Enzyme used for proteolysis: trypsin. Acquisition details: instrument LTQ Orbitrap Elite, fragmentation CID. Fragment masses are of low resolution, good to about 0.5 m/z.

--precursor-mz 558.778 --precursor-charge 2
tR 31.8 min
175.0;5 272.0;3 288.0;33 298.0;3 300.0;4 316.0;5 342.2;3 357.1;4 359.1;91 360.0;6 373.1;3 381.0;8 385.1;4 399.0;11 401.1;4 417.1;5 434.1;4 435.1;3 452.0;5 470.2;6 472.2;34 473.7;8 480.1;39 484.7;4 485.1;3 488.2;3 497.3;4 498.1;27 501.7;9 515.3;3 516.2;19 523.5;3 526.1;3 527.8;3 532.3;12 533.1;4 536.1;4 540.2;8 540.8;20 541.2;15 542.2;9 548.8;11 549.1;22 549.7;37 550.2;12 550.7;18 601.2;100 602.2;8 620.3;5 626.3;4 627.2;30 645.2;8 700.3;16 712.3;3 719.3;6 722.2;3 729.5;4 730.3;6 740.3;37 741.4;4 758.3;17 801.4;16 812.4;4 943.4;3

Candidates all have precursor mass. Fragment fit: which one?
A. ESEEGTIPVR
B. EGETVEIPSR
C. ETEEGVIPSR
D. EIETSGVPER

B.

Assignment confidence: high, 99%
Identified fragments: 175.0 (y1); 359.1 (y3); 472.2 (y4); 601.2 (y5); 700.3 (y6); 801.4 (y7); 316.0 (b3); 417.1 (b4); 516.2 (b5); 645.2 (b6); 758.3 (b7); 298.0 (b3-H2O); 399.0 (b4-H2O); 498.1 (b5-H2O); 627.2 (b6-H2O); 740.3 (b7-H2O); 288.0 (a3); 488.2 (a5); 730.3 (a7); 549.7 (precursor-H2O++); 360.0 (y3 isotope); 602.2 (y5 isotope); 741.4 (b7-H2O isotope)